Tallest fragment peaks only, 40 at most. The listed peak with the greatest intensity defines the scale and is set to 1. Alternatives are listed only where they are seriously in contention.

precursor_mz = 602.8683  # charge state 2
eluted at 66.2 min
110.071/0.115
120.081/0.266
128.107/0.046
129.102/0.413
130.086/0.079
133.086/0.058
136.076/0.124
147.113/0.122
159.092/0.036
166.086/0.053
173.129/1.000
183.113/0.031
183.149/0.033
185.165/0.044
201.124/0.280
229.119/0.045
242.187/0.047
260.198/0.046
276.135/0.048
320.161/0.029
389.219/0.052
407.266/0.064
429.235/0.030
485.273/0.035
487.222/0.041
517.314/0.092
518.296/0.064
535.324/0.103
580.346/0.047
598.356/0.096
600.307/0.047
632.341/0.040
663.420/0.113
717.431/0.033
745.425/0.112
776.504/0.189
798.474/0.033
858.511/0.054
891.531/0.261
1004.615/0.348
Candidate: TVLDLKQFLK, probability 0.99
Modified residues: none | Chemical formula: C57H97N13O15 | Calculated monoisotopic mass: 1203.7227 Da | Precursor error: -0.5 ppm | Explained intensity: 79% | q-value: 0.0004 | From protein: Ubiquitin-like domain-containing CTD phosphatase 1 (UBLCP1, Q8WVY7) | Position in protein: 24-33 | Protein's organism: Homo sapiens | Neutral mass: 1203.722 Da | Order not fixed by the main ion series: T1-V2
Peaks accounted for:
| m/z | ion |
|---|---|
| 120.08 | imm F |
| 129.10 | y1-H2O |
| 130.09 | y1-NH3 |
| 147.11 | y1 |
| 173.13 | a2 |
| 183.11 | b2-H2O |
| 201.12 | b2 |
| 229.12 | internal LD |
| 242.19 | y2-H2O |
| 260.20 | y2 |
| 276.14 | internal QF |
| 389.22 | internal QFL |
| 407.27 | y3 |
| 429.24 | b4 |
| 485.27 | internal DLKQ |
| 517.31 | y4-H2O |
| 518.30 | y4-NH3 |
| 535.32 | y4 |
| 663.42 | y5 |
| 776.50 | y6 |
| 798.47 | b7 |
| 891.53 | y7 |
| 1004.62 | y8 |

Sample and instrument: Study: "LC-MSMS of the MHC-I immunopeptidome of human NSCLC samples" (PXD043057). Source species: Homo sapiens. Experimental condition: material: lung tumor tissue; clinical group: non-small cell lung carcinoma; extract: MHC class I immunoprecipitation (W6/32), eluted peptides. No protease was used to prepare these peptides. Instrument used: orbitrap.